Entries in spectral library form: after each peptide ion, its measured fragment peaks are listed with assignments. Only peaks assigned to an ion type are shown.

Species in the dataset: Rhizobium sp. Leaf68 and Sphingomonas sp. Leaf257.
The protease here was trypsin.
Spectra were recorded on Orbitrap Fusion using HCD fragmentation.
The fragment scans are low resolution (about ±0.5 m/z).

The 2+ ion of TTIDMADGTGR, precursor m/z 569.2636
m/z:157.1 rel:14 assignment:y1-H2O; m/z:175.1 rel:47 assignment:y1 or a2; m/z:185.1 rel:25 assignment:b2-H2O; m/z:203.1 rel:48 assignment:b2; m/z:215.1 rel:5 assignment:y2-NH3; m/z:298.2 rel:19 assignment:b3-H2O;
m/z:333.2 rel:4 assignment:y3; m/z:390.2 rel:49 assignment:y4; m/z:391.1 rel:11 assignment:y4+i; m/z:413.2 rel:9 assignment:b4-H2O; m/z:431.2 rel:15 assignment:b4; m/z:468.3 rel:7 assignment:y9^2;
m/z:505.3 rel:29 assignment:y5; m/z:576.3 rel:54 assignment:y6; m/z:577.2 rel:6 assignment:y6+i; m/z:707.4 rel:53 assignment:y7; m/z:708.4 rel:5 assignment:y7+i; m/z:822.4 rel:100 assignment:y8;
m/z:823.3 rel:13 assignment:y8+i; m/z:935.5 rel:50 assignment:y9; m/z:936.5 rel:8 assignment:y9+i
Probability: 0.99

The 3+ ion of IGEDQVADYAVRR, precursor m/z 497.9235
m/z:143.1 rel:4 assignment:a2; m/z:171.1 rel:6 assignment:b2; m/z:175.1 rel:8 assignment:y1; m/z:332.8 rel:20 assignment:y5^2; m/z:415.2 rel:2 assignment:b4; m/z:425.7 rel:9 assignment:y7^2;
m/z:430.2 rel:2 assignment:y3; m/z:475.4 rel:9 assignment:y8^2; m/z:484.3 rel:3 assignment:y4-NH3; m/z:501.4 rel:2 assignment:y4; m/z:530.6 rel:12 assignment:y9-H2O^2 or y9-NH3^2; m/z:539.4 rel:28 assignment:y9^2;
m/z:596.9 rel:18 assignment:y10^2; m/z:647.4 rel:4 assignment:y5-NH3; m/z:661.4 rel:14 assignment:y11^2; m/z:664.4 rel:11 assignment:y5; m/z:665.4 rel:1 assignment:y5+i; m/z:690.0 rel:100 assignment:y12^2;
m/z:810.4 rel:4 assignment:b8-H2O; m/z:833.4 rel:5 assignment:y7-NH3; m/z:850.4 rel:2 assignment:y7
Probability: 0.99

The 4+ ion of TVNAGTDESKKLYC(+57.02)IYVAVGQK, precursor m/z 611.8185
m/z:129.2 rel:11 assignment:y1-H2O or y2-H2O^2; m/z:136.1 rel:8 assignment:imm(Y); m/z:147.1 rel:4 assignment:y1; m/z:173.1 rel:100 assignment:a2; m/z:201.1 rel:21 assignment:b2; m/z:332.2 rel:11 assignment:y3;
m/z:425.3 rel:3 assignment:b5-H2O; m/z:431.3 rel:8 assignment:y4; m/z:432.3 rel:3 assignment:y4+i; m/z:502.3 rel:14 assignment:y5; m/z:503.3 rel:4 assignment:y5+i; m/z:601.4 rel:15 assignment:y6;
m/z:602.4 rel:6 assignment:y6+i; m/z:687.3 rel:20 assignment:y18^3; m/z:710.9 rel:17 assignment:y19^3; m/z:749.0 rel:36 assignment:y20^3; m/z:764.5 rel:17 assignment:y7; m/z:765.5 rel:8 assignment:y7+i;
m/z:877.5 rel:6 assignment:y8; m/z:878.5 rel:3 assignment:y8+i; m/z:893.6 rel:4 assignment:y15^2; m/z:951.3 rel:9 assignment:y16^2; m/z:1030.3 rel:21 assignment:y18^2; m/z:1037.6 rel:5 assignment:y9;
m/z:1038.5 rel:3 assignment:y9+i
Probability: 0.99

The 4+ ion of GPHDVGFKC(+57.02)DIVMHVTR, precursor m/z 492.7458
m/z:110.2 rel:28 assignment:imm(H); m/z:120.1 rel:34 assignment:imm(F); m/z:127.1 rel:30 assignment:a2; m/z:155.0 rel:15 assignment:b2; m/z:175.1 rel:31 assignment:y1; m/z:256.7 rel:63 assignment:y4^2;
m/z:276.1 rel:53 assignment:y2; m/z:322.3 rel:29 assignment:y5^2; m/z:375.2 rel:79 assignment:y3; m/z:389.2 rel:19 assignment:b4-H2O; m/z:407.2 rel:28 assignment:b4; m/z:428.3 rel:24 assignment:y7^2;
m/z:506.3 rel:18 assignment:b5; m/z:512.3 rel:100 assignment:y4; m/z:513.4 rel:23 assignment:y4+i; m/z:557.3 rel:48 assignment:b10^2; m/z:566.1 rel:36 assignment:y9^2; m/z:605.5 rel:54 assignment:y15^3 or b11-NH3^2;
m/z:613.9 rel:21 assignment:b11^2; m/z:629.9 rel:14 assignment:y10^2; m/z:643.4 rel:82 assignment:y5; m/z:644.4 rel:24 assignment:y5+i; m/z:682.4 rel:13 assignment:a7; m/z:742.5 rel:56 assignment:y6
Probability: 0.99

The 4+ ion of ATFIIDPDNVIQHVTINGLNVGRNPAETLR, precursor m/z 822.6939
m/z:120.1 rel:17 assignment:imm(F); m/z:173.1 rel:2 assignment:b2; m/z:302.2 rel:23 assignment:b3-H2O; m/z:320.2 rel:7 assignment:b3; m/z:405.3 rel:7 assignment:a4; m/z:433.3 rel:9 assignment:b4;
m/z:434.3 rel:1 assignment:b4+i; m/z:756.2 rel:3 assignment:y14^2; m/z:806.1 rel:15 assignment:y22^3; m/z:812.7 rel:2 assignment:y15^2; m/z:844.4 rel:4 assignment:y23^3; m/z:863.2 rel:11 assignment:y16^2;
m/z:876.9 rel:100 assignment:y24^3; m/z:903.7 rel:2 assignment:y17-H2O^2; m/z:912.5 rel:4 assignment:y17^2; m/z:914.7 rel:9 assignment:y25^3; m/z:952.9 rel:36 assignment:y26^3; m/z:981.3 rel:15 assignment:y18^2;
m/z:990.4 rel:5 assignment:y27^3; m/z:1045.3 rel:15 assignment:y19^2; m/z:1101.9 rel:8 assignment:y20^2
Probability: 0.99